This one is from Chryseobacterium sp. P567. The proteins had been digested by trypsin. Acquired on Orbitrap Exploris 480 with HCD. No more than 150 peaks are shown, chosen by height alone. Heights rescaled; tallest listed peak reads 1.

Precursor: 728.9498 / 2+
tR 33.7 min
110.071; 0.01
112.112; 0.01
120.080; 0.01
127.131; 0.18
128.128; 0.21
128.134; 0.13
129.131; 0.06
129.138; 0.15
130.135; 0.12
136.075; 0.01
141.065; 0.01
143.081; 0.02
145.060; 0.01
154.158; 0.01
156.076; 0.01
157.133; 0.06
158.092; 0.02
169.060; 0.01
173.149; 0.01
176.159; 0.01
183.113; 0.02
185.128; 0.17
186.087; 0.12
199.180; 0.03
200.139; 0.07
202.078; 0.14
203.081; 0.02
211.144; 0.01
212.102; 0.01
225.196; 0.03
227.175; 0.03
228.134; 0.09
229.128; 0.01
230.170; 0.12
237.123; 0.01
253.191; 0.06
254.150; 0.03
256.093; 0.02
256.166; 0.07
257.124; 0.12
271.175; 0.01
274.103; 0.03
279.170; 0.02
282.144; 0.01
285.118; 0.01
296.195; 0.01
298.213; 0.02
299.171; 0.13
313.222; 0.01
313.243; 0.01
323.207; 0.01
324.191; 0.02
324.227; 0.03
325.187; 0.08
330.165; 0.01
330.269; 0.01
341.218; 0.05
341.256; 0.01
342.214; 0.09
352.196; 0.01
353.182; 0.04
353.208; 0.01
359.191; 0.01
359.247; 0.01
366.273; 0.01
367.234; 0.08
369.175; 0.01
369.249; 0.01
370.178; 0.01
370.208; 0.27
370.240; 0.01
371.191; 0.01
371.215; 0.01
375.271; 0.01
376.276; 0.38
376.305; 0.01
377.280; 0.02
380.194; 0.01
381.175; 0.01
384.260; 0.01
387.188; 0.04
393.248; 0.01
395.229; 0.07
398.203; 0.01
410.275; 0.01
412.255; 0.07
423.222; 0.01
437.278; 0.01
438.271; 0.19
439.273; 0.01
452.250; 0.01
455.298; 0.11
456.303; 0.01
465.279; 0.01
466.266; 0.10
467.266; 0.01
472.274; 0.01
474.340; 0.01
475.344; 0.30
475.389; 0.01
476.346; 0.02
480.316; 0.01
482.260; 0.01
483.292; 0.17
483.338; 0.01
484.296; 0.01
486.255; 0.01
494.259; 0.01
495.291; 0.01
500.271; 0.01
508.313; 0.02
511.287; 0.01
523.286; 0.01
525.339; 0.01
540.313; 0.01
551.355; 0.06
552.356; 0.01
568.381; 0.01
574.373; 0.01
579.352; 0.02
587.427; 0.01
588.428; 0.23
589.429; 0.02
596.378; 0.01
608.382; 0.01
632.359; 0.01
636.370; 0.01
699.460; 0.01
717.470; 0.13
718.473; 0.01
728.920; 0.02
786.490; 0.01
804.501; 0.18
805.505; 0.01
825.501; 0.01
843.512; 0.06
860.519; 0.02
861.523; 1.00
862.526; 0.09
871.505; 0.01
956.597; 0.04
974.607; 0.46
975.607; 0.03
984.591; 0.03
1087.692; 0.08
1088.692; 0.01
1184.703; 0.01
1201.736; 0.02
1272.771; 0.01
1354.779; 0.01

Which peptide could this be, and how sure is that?
LAANLIGSEIVK[TMT6plex] (99%)

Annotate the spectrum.
376.276	y1
475.344	y2
588.428	y3
717.470	y4
804.501	y5
861.523	y6
974.607	y7
1087.692	y8
1201.736	y9
1272.771	y10
185.128	b2
256.166	b3
370.208	b4
483.292	b5
596.378	b6
359.247	y1-NH3
699.460	y4-H2O
786.490	y5-H2O
843.512	y6-H2O
956.597	y7-H2O
1184.703	y9-NH3
352.196	b4-H2O
353.182	b4-NH3
465.279	b5-H2O
466.266	b5-NH3
579.352	b6-NH3
636.370	b7-NH3
157.133	a2
342.214	a4
455.298	a5
568.381	a6
143.081	int. AA
145.060	int. GS
158.092	int. AN-CO
186.087	int. AN
199.180	int. LI-CO
200.139	int. NL-CO
227.175	int. LI
228.134	int. NL
256.093	int. GSE-H2O
257.124	int. AAN
274.103	int. GSE
299.171	int. ANL
330.165	int. SEI
341.218	int. NLI
387.188	int. IGSE
412.255	int. ANLI
230.170	cleaved tag
127.131	reporter ion
128.128	reporter ion
128.134	reporter ion
129.131	reporter ion
129.138	reporter ion
130.135	reporter ion
371.215	b4 M+1
377.280	y1 M+1
456.303	a5 M+1
467.266	b5-NH3 M+1
476.346	y2 M+1
484.296	b5 M+1
589.429	y3 M+1
718.473	y4 M+1
805.505	y5 M+1
862.526	y6 M+1
975.607	y7 M+1
1088.692	y8 M+1

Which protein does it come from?
Aminotransferase class I/II-fold pyridoxal phosphate-dependent enzyme (EG352_04045, A0AAD0YQI3, Chryseobacterium indologenes), residues 6 to 17 (other genes whose proteins hold it: 5).

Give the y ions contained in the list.
y1, y2, y3, y4, y5, y6, y7, y8, y9 and y10.